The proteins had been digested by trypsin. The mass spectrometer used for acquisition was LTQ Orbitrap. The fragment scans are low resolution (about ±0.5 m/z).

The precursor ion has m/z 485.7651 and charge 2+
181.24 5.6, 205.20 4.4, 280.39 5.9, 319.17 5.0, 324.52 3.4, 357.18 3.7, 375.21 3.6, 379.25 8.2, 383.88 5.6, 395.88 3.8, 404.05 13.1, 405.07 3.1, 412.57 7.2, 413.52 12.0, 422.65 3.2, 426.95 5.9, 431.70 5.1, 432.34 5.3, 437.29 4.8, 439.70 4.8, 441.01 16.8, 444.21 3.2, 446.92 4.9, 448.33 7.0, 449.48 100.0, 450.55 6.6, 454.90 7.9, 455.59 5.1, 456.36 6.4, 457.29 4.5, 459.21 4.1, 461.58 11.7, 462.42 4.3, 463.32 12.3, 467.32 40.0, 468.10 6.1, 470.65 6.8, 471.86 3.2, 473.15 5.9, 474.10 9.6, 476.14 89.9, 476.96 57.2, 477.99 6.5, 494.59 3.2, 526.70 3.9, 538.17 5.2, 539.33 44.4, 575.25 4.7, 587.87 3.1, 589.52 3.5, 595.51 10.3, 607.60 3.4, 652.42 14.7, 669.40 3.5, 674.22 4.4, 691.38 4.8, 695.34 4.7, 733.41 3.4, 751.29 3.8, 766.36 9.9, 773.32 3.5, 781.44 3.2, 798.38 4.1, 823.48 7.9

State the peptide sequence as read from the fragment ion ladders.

Precursor m/z 485.7651, charge 2+, neutral mass 969.516 Da.

y series, read from the C-terminus, starting from water plus a proton (19.018):
y? 181.24: +162.22 = an unresolved gap
y? 379.25: +198.01 = a mass that would fit P + T, or V + V
y? 539.33: +160.08 = C(+57.02)
y? 652.42: +113.09 = L/I
y? 766.36: +113.94 = N
y? 823.48: +57.12 = G
The gap from the last y ion to the whole peptide (MH+) is 147.04, which corresponds to F

b series read N-terminus first; origin at a proton (1.007):
b2 205.20: +204.19 = a mass that would fit F + G, or G + M(+15.99)
b3 319.17: +113.97 = N
b4 432.34: +113.17 = L/I
b6 691.38: +259.04 = a mass that would fit C(+57.02) + V, or K/Q + M
From the last b ion to the whole peptide (MH+, less water): 261.13 = a mass that would fit C(+57.02) + T, or F + N, or M(+15.99) + N

Given the precursor mass, the b ion at 691.38 and the y ion at 379.25 break bonds that are 99.10 apart: V
Given the precursor mass, the b ion at 691.38 and the y ion at 181.24 break bonds that are 98.91 apart: V

What the steps support is FGNLC[+57.0215]VV[162.22]; they leave the rest open. I and L are not distinguished.

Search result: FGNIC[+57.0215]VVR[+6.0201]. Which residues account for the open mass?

R[+6.0201] weighs 162.121, for the gap of 162.22.
Total: 969.516 Da calculated, 969.516 Da from the precursor.

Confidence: 99%
Fragment annotation:
m/z 181.24: y1
m/z 205.20: b2
m/z 319.17: b3
m/z 379.25: y3
m/z 432.34: b4
m/z 539.33: y4
m/z 575.25: b5-NH3
m/z 652.42: y5
m/z 691.38: b6
m/z 766.36: y6
m/z 823.48: y7